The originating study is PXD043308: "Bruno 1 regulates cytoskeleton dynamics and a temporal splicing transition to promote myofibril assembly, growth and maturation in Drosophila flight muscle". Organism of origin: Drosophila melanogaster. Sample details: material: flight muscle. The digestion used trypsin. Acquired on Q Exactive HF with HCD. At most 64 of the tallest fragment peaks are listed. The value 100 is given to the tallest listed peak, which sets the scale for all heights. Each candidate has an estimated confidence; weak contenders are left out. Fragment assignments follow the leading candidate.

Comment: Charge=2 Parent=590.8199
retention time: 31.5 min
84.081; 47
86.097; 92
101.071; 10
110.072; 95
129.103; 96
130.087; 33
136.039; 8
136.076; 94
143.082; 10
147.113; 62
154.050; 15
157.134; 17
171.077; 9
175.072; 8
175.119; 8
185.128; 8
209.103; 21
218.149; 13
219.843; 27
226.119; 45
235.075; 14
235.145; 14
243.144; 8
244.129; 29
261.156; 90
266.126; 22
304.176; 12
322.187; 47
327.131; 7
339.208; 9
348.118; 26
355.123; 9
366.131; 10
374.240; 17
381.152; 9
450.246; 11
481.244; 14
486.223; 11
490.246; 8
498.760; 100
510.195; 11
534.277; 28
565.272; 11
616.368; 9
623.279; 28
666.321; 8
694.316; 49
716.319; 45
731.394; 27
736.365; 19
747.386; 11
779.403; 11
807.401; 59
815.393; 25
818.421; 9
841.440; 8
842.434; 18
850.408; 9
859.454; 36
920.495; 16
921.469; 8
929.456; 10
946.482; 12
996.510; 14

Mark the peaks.
mz,ion
147.113,y1+
261.156,y2+
374.240,y3+
616.368,y5+
731.394,y6+
859.454,y7+
996.510,y8+
498.760,y8++
534.277,y9++
185.128,b2+
322.187,b3+
450.246,b4+
565.272,b5+
694.316,b6+
807.401,b7+
129.103,y1-H2O+
130.087,y1-NH3+
243.144,y2-H2O+
244.129,y2-NH3+
841.440,y7-H2O+
842.434,y7-NH3+
490.246,y8-NH3++
304.176,b3-H2O+
157.134,a2+
666.321,a6+
779.403,a7+
209.103,internal AH
266.126,internal HQ
381.152,internal HQD
486.223,internal QDEL
510.195,internal HQDE
84.081,imm K-NH3
86.097,imm L/I
101.071,imm Q
110.072,imm H

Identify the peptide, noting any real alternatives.
1) IAHQDELINK (99%)

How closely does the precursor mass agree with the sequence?
m/z (calc) = 590.8197; error = +0.4 ppm.

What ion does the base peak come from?
m/z 498.760 is assigned as y8++, that is, the last 8 residues (HQDELINK), charge 2+.